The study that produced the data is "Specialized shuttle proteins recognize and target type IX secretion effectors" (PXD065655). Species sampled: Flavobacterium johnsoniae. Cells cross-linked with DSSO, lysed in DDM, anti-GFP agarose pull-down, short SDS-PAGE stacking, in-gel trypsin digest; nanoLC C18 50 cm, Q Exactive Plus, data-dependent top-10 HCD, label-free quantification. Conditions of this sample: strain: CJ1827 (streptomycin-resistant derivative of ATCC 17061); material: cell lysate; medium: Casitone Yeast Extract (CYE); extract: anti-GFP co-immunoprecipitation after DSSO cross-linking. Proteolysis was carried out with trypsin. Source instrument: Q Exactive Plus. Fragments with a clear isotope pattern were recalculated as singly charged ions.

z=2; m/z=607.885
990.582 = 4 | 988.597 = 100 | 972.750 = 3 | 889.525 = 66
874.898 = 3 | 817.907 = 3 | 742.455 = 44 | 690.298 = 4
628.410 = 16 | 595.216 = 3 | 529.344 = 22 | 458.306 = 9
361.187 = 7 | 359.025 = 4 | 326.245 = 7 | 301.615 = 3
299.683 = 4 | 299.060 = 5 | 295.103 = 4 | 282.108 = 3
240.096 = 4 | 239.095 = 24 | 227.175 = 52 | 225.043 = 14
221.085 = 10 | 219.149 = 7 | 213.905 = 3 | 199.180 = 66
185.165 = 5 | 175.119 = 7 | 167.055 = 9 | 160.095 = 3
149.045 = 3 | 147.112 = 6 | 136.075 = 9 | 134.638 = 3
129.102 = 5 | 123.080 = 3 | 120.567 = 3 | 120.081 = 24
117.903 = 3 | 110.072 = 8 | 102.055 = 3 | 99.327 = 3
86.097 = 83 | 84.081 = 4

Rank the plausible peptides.
IIVFNVAGIIR
Confidence: secure
Could also be: none in contention

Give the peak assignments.
988.60 -> y9 | 86.10 -> immonium L/I | 889.53 -> y8 | 199.18 -> a2 | 227.18 -> b2 | 742.46 -> y7 | 120.08 -> immonium F | 529.34 -> y5 | 628.41 -> y6 | 458.31 -> y4 | 326.25 -> b3 | 175.12 -> y1 | 361.19 -> internal VFN

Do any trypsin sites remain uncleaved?
Zero missed sites.

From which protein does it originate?
Candidate pectin or pectate lyase Polysaccharide lyase family 1 (Fjoh_4093, A5FCG8), residues 128 to 138.

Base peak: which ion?
m/z: 988.597 | Ion: y9 | Description: the last 9 residues (VFNVAGIIR), charge 1+